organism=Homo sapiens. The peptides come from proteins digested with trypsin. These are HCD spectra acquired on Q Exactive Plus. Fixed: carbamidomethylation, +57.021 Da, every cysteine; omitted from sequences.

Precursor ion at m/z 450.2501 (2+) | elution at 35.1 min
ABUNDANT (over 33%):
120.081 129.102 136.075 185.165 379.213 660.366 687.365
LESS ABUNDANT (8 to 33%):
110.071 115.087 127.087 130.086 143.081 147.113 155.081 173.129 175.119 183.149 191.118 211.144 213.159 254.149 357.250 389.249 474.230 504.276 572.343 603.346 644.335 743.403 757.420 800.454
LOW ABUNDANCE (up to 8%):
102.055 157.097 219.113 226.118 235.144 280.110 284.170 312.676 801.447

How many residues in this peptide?
Length: 9 residues.

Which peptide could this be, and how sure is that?
AAPGVDLTR
Estimated confidence: very strong, 99%
Runners-up: none in contention

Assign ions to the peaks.
115.087 is a(2), 143.081 is b(2), 175.119 is y(1), 226.118 is internal-APG, 254.149 is internal-PGV, 379.213 is y(7) 2+, 389.249 is y(3), 504.276 is y(4), 603.346 is y(5), 660.366 is y(6), 757.420 is y(7)

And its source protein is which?
Keratin, type I cytoskeletal 15 (KRT15, P19012), residues 265 to 273; number of other genes with the same peptide: 1.

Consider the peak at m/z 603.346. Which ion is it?
The peak at m/z 603.346 is assigned to y(5), which represents the last 5 residues (VDLTR), charge 1+.

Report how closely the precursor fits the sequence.
Expected m/z 450.2509; deviation -1.8 ppm.